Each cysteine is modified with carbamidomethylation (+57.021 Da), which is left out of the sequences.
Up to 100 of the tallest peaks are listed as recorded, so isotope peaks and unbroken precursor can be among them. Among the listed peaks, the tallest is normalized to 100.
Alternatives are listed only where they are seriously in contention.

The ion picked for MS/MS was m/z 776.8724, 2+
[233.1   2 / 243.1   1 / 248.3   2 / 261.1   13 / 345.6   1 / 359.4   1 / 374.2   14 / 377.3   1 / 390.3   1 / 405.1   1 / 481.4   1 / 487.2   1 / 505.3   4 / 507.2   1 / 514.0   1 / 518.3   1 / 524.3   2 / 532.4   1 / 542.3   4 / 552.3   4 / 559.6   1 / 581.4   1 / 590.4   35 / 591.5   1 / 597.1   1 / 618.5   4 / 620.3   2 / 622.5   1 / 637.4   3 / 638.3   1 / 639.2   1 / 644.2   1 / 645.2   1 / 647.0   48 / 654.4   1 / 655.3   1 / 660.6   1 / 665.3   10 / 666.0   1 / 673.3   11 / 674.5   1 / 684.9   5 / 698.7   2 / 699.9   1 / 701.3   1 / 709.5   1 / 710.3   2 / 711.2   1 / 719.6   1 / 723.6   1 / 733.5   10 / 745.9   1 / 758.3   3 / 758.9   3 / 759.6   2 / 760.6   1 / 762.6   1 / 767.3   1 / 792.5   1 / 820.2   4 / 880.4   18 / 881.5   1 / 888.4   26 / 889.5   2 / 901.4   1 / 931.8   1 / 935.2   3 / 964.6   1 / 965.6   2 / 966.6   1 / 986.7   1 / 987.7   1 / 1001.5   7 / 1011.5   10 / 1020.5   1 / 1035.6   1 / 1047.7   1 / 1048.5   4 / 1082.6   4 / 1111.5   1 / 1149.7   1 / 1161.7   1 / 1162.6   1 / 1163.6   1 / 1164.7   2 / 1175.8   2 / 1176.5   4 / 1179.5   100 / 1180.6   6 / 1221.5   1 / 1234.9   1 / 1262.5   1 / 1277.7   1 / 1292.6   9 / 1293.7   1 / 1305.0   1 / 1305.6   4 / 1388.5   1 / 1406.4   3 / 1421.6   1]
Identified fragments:
505.3 y4
618.5 y5
733.5 y6
880.4 y7
1011.5 y8
1082.6 y9
1179.5 y10
590.4 y10(2+)
1292.6 y11
647.0 y11(2+)
261.1 b2
374.2 b3
542.3 b5
673.3 b6
1048.5 b9
1176.5 b10
1305.6 b11
524.3 b5-18
233.1 a2
881.5 y7+i
1180.6 y10+i
1293.7 y11+i
Possible identities:
1. MELPAMFDIQETK | 0.99
Molecular formula: C68H109N15O22S2; Precursor mass error: -0.7 ppm; Bonds covered: 10 of 12; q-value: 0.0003; Precursor neutral mass: 1551.730 Da

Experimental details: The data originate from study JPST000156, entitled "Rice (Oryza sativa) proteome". Organism(s): Oryza sativa. Experimental condition: material: undifferentiated cultured cells; extract: tryptic digest. Protease used: trypsin. The spectra were recorded on LTQ Orbitrap. Fragment m/z values are accurate only to about 0.5.